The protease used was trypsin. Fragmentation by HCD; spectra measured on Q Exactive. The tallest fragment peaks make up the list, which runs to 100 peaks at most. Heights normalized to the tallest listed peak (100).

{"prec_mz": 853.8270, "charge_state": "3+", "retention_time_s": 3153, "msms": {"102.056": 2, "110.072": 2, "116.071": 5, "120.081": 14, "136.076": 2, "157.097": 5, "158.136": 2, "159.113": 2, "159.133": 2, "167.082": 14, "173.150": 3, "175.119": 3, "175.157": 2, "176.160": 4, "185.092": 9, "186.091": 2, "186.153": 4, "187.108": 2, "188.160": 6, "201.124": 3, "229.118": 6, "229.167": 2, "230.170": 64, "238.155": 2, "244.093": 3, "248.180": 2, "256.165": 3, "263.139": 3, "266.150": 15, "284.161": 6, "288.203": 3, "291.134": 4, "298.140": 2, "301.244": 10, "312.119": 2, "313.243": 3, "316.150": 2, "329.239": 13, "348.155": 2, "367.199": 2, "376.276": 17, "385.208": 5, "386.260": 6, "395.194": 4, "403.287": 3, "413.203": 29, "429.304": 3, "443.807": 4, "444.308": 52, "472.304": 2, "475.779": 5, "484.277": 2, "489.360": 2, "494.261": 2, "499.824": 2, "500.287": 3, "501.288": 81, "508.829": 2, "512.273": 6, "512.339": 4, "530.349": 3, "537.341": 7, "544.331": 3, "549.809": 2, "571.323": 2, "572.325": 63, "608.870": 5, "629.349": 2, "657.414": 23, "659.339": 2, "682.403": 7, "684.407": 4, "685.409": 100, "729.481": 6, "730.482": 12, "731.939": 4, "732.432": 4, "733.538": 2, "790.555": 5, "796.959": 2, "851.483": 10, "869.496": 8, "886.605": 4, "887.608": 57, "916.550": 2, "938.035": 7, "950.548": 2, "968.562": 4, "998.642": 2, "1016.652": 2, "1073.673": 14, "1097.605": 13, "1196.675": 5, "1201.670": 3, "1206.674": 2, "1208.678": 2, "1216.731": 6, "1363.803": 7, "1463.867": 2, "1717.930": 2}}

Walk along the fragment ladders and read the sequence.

For the precursor at m/z 853.8270 in charge state 3+, the neutral mass is 2558.459 Da.

Reading from the C-terminal end, the y series starts at water plus a proton (19.018):
y1 376.276: +357.258 = K(+229.16)
y2 733.538: +357.262 = K(+229.16)
y3 790.555: +57.017 = G
y4 887.608: +97.053 = P
y5 1016.652: +129.044 = E
y6 1073.673: +57.021 = G
y7 1216.731: +143.058 = E(+14.02)
y8 1363.803: +147.072 = F
Delta (MH+ - last y): 1195.66 = an open gap

The b-ion series, read from the N-terminus, with a start of 1.007 (one proton):
b1 329.239: +328.232 = V with the terminal +229.16
b2 386.260: +57.021 = G
b3 501.288: +115.028 = D
b4 572.325: +71.037 = A
b5 685.409: +113.084 = L/I
b7 869.496: +184.087 = a mass that would fit P + S
b8 968.562: +99.066 = V
b9 1097.605: +129.043 = E
b10 1196.675: +99.070 = V

These singly charged ions give only part of the sequence: [+229.1629]-VGDAL<184.087>VEVFE[+14.0157]GEPGK[+229.1629]K[+229.1629]. Mass does not tell L from I, so L stands for either.

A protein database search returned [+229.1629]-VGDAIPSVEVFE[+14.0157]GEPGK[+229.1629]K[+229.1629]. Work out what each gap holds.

184.087: PS, 184.085 by calculation
Its calculated mass is 2558.456 Da, and the precursor gives 2558.459.

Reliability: fairly confident
Marked peaks:
102.056	imm E
120.081	imm F
157.097	int(PS-28)
159.113	int(SV-28)
167.082	int(PS-18)
185.092	int(PS)
187.108	int(SV)
201.124	int(VE-28)
229.118	int(VE)
230.170	whole tag
244.093	int(GDA)
263.139	int(FE[+14.0157]-28)
266.150	int(PSV-18)
284.161	int(PSV)
291.134	int(FE[+14.0157])
298.140	int(SVE-18)
301.244	a1
316.150	int(SVE)
329.239	b1
348.155	int(FE[+14.0157]G)
376.276	y1
386.260	b2
413.203	int(PSVE)
444.308	y4^2+
499.824	y5-18^2+
501.288	b3
508.829	y5^2+
512.273	int(PSVEV)
512.339	int(PGK[+229.1629])
537.341	y6^2+
544.331	a4
572.325	b4
608.870	y7^2+
657.414	a5
659.339	int(PSVEVF)
682.403	y8^2+
685.409	b5
731.939	y9^2+
733.538	y2
790.555	y3
851.483	b7-18
869.496	b7
887.608	y4
938.035	y13^2+
950.548	b8-18
968.562	b8
998.642	y5-18
1016.652	y5
1073.673	y6
1097.605	b9
1196.675	b10
1216.731	y7
1363.803	y8